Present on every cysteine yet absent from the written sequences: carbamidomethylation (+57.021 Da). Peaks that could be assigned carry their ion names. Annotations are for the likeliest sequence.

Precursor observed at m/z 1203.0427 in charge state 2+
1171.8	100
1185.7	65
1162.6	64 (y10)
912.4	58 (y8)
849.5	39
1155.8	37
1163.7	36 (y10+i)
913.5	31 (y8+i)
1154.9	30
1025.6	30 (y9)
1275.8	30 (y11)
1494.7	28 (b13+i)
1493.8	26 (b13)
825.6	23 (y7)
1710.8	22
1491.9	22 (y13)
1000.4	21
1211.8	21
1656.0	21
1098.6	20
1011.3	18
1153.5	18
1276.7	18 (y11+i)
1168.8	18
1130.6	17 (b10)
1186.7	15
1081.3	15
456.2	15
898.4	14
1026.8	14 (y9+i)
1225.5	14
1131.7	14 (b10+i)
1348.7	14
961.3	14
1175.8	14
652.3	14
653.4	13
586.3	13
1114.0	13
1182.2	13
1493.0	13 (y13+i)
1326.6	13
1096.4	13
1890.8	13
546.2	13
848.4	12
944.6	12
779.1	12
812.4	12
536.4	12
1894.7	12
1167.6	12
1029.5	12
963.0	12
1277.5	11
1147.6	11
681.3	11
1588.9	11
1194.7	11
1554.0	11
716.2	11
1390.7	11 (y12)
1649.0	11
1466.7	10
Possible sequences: {"INDGTSYYTDIHLSESGM(ox)MVR": "tentative, 45%", "INDGTSYYTDIHLSESGMM(ox)VR": "tentative, 45%"}
Too few site-determining ions to place the modification firmly.
Neutral mass: 2404.071 Da

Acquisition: Sample species: Cutibacterium granulosum DSM 20700. The peptides come from proteins digested with trypsin. Precursors were fragmented using CID; instrument: Orbitrap Fusion Lumos. Low-resolution MS/MS; allow 0.5 m/z on fragment masses.